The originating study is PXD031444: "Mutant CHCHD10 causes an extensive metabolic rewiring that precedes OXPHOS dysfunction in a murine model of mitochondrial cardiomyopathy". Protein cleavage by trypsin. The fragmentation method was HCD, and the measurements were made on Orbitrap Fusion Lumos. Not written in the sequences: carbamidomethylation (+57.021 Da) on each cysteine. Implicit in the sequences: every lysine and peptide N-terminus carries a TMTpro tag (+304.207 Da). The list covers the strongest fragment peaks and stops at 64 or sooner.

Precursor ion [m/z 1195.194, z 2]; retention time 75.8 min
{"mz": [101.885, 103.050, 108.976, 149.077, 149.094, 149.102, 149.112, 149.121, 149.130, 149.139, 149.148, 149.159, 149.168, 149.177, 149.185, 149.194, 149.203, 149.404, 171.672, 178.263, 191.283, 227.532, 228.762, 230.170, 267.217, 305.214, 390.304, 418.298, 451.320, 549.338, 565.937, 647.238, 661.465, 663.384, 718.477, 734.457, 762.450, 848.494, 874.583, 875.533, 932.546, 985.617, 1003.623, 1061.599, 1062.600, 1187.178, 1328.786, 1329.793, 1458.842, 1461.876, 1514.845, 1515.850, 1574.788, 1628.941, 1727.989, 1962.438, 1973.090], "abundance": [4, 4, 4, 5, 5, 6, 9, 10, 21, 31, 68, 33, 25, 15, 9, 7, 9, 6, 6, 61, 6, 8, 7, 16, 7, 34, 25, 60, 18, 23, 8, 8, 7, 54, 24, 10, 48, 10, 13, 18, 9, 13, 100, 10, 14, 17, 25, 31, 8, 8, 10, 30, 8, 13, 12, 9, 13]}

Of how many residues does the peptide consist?
The peptide is 16 residues long.

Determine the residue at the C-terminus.
The residue is lysine (K).

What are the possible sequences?
- IMNVIGEPIDERGPIK - 0.99

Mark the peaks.
y1+ 451.320
y4+ 718.477
y5+ 874.583
y6+ 1003.623
y9+ 1328.786
y11+ 1514.845
b1+ 418.298
b2+ 549.338
b3+ 663.384
b4+ 762.450
b5+ 875.533
b7+ 1061.599
y6-H2O+ 985.617
a1+ 390.304
a4+ 734.457
cleaved tag 305.214
y9+ isotope 1329.793

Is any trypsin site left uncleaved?
No cut occurred after R12, so the count is 1.